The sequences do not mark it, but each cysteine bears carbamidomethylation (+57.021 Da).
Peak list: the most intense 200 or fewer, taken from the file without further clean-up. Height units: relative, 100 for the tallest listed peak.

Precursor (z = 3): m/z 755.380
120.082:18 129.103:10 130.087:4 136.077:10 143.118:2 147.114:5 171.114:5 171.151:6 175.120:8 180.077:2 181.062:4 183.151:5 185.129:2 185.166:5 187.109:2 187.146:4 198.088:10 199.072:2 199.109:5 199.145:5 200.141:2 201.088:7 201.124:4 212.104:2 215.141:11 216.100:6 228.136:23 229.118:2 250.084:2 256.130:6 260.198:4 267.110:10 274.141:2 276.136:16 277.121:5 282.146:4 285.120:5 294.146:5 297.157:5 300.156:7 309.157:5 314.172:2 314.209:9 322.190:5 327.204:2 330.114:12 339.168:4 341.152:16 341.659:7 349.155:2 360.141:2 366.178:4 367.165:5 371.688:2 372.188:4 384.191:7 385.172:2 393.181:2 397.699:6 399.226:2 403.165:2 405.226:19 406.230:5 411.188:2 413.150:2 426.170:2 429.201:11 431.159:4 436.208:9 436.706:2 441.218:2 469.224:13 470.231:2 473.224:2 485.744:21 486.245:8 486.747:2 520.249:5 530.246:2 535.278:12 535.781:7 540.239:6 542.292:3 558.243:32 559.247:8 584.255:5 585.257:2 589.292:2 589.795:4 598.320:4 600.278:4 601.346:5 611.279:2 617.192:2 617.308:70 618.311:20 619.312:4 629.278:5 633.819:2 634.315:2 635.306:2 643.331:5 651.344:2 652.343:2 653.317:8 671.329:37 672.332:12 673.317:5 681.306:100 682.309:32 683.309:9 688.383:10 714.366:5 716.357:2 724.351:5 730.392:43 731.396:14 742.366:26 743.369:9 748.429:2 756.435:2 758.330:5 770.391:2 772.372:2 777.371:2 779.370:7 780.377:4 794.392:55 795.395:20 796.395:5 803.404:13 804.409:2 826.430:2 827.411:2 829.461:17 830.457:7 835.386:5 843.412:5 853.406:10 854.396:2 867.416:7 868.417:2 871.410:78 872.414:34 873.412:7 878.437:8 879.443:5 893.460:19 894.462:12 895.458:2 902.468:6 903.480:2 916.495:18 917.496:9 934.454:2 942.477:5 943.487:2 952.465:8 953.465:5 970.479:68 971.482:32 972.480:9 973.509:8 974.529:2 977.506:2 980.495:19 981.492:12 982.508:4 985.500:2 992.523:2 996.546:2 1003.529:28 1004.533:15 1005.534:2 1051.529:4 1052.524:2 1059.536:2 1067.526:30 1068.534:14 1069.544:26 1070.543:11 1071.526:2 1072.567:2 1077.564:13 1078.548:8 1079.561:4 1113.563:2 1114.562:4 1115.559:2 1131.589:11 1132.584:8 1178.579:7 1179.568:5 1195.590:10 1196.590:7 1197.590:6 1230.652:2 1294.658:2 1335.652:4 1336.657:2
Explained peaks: y(1) = 175.120 | y(2) = 322.190 | y(3) = 469.224 | y(4) = 584.255 | y(5) = 681.306 | y(6) = 794.392 | y(6)(2+) = 397.699 | y(7) = 893.460 | y(8) = 980.495 | y(9) = 1067.526 | y(10) = 1195.590 | y(11) = 1294.658 | b(2) = 199.109 | b(3) = 300.156 | b(4) = 429.201 | b(5) = 558.243 | b(6) = 671.329 | b(7) = 742.366 | b(8) = 871.410 | b(9) = 970.479 | b(10) = 1069.544 | y(3)-64 = 405.226 | y(5)-64 = 617.308 | y(6)-64 = 730.392 | y(6)-17 = 777.371 | y(7)-64 = 829.461 | y(8)-64 = 916.495 | y(9)-64 = 1003.529 | y(10)-64 = 1131.589 | y(10)-18(2+) = 589.292 | y(11)-64 = 1230.652 | b(3)-18 = 282.146 | b(4)-18 = 411.188 | b(5)-18 = 540.239 | b(6)-18 = 653.317 | b(7)-18 = 724.351 | b(8)-18 = 853.406 | b(9)-18 = 952.465 | b(10)-18 = 1051.529 | a(2) = 171.114 | a(5) = 530.246 | a(6) = 643.331 | a(8) = 843.412 | internal VV-28 = 171.151 | internal IA = 185.129 | internal SV = 187.109 | internal QS-18 = 198.088 | internal VV = 199.145 | internal VQ-28 = 200.141 | internal AE = 201.088 | internal EV-28 = 201.124 | internal QS = 216.100 | internal VQ = 228.136 | internal EV = 229.118 | internal SSV-18 = 256.130 | internal SSV = 274.141 | internal EIA = 314.172 | internal VVQ = 327.204 | internal TEE = 360.141 | internal AEVV = 399.226 | internal TEEI = 473.224 | imm(F) = 120.082 | y(3)-64 isotope = 406.230 | y(3) isotope = 470.231 | b(5) isotope = 559.247 | y(4) isotope = 585.257 | y(5)-64 isotope = 618.311 | y(5)-64 2nd isotope = 619.312 | b(6) isotope = 672.332 | y(5) isotope = 682.309 | y(5) 2nd isotope = 683.309 | y(6)-64 isotope = 731.396 | b(7) isotope = 743.369 | y(6) isotope = 795.395 | y(6) 2nd isotope = 796.395 | y(7)-64 isotope = 830.457 | b(8) isotope = 872.414 | b(8) 2nd isotope = 873.412 | y(7) isotope = 894.462 | y(7) 2nd isotope = 895.458 | y(8)-64 isotope = 917.496 | b(9)-18 isotope = 953.465 | b(9) isotope = 971.482 | b(9) 2nd isotope = 972.480 | y(8) isotope = 981.492 | y(9)-64 isotope = 1004.533 | y(9)-64 2nd isotope = 1005.534 | b(10)-18 isotope = 1052.524 | y(9) isotope = 1068.534 | b(10) isotope = 1070.543 | y(10)-64 isotope = 1132.584 | y(10) isotope = 1196.590 | y(10) 2nd isotope = 1197.590
Top candidate: PTTEEIAEVVQSSVLPDM(ox)FR, probability 99%
PTMs: oxidation on M18 | Elemental formula: C98H158N24O35S | Theoretical neutral mass: 2263.1042 Da | Bond coverage: 18 of 19 | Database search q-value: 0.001 | Precursor neutral mass: 2263.118 Da | Termini: one end was not made by the enzyme | Stretches of unproven order: P1-T2

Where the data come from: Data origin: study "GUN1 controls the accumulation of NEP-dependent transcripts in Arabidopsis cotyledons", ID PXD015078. Sample source (organism): Arabidopsis thaliana. Sample conditions: strain: Col-0; genotype: wild type; material: seedlings (cotyledons); treatment: lincomycin; time: 6 days after sowing; extract: soluble protein fraction. Proteins were subjected to digestion with trypsin. The data come from Q Exactive.